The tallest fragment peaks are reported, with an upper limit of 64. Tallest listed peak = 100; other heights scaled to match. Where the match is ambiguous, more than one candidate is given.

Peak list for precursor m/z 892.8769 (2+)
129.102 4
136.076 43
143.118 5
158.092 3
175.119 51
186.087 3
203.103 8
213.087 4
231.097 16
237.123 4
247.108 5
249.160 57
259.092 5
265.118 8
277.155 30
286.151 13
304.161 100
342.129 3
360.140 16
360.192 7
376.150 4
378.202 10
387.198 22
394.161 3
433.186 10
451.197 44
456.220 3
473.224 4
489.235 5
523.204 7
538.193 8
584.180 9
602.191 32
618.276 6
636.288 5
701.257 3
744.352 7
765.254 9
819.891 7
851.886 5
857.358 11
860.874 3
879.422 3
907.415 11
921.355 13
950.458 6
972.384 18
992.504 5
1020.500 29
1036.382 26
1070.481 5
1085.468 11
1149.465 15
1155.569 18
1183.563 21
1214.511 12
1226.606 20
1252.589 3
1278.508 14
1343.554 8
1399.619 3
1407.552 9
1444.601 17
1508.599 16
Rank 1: IYTEEIDRYC[Trioxidation]M[Oxidation]ER - very likely
Molecular formula: C73H113N19O29S2 | Calculated monoisotopic mass: 1783.7393 Da | Mass error: -0.0 ppm | Intensity explained: 90% | Bond coverage: 11 of 12 | Observed mass: 1783.739 Da | Residues the ladder does not order: I1-Y2
Peak assignments: Y immonium (136.076); y1-17 (158.092); y1 (175.119); int. TE-28 (203.103); int. TE-18 (213.087); int. TE (231.097); int. YT-28 (237.123); int. YT-18 (247.108); a2 (249.160); int. EE (259.092); int. YT (265.118); b2 (277.155); y2-18 (286.151); y2 (304.161); int. TEE-18 (342.129); int. TEE (360.140); b3-18 (360.192); int. YTE-18 (376.150); b3 (378.202); y3-64 (387.198); int. YTE (394.161); y3-18 (433.186); y3 (451.197); int. TEEI (473.224); b4-18 (489.235); int. YTEE (523.204); y4-64 (538.193); y4-18 (584.180); y4 (602.191); b5-18 (618.276); b5 (636.288); y5-64 (701.257); y5 (765.254); y6-64 (857.358); precursor-64^2 (860.874); y6 (921.355); y7-64 (972.384); a8 (992.504); b8 (1020.500); y7 (1036.382); y8-64 (1085.468); y8 (1149.465); a9 (1155.569); b9 (1183.563); y9-64 (1214.511); y9 (1278.508); y10-64 (1343.554); y10 (1407.552); y11-64 (1444.601); y11 (1508.599)

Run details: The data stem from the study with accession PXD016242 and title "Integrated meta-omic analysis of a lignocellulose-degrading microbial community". Peptides were produced with trypsin as the protease. Setup: Q Exactive, HCD.